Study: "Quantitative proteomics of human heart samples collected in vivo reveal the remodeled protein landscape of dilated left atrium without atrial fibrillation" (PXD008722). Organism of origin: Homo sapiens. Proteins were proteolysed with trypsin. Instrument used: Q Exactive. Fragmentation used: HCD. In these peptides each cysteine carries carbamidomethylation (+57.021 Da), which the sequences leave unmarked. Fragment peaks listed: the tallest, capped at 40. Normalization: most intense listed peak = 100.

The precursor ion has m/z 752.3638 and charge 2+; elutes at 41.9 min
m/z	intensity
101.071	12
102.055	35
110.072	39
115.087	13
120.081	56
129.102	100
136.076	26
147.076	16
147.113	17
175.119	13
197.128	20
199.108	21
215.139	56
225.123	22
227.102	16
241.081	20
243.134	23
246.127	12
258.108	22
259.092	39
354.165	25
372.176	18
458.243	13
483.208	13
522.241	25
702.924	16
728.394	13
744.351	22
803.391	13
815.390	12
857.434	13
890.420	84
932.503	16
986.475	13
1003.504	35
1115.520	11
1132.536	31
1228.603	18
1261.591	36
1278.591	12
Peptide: ELEEISERLEEAG - tentative, 50%; else ELEELSERLEEAG - tentative, 50%
The I/L forms fit the peaks equally well.
Precursor neutral mass: 1502.713 Da
Peaks accounted for for the first candidate: 102.06: a1, 147.08: y2, 215.14: a2, 225.12: b2-H2O, 241.08: int(EE-H2O), 243.13: b2, 258.11: y3-H2O, 259.09: int(EE), 354.17: b3-H2O, 372.18: b3, 483.21: b4-H2O, 803.39: y7, 890.42: y8, 986.48: b8, 1003.50: y9, 1115.52: y10-NH3, 1228.60: b10, 1261.59: y11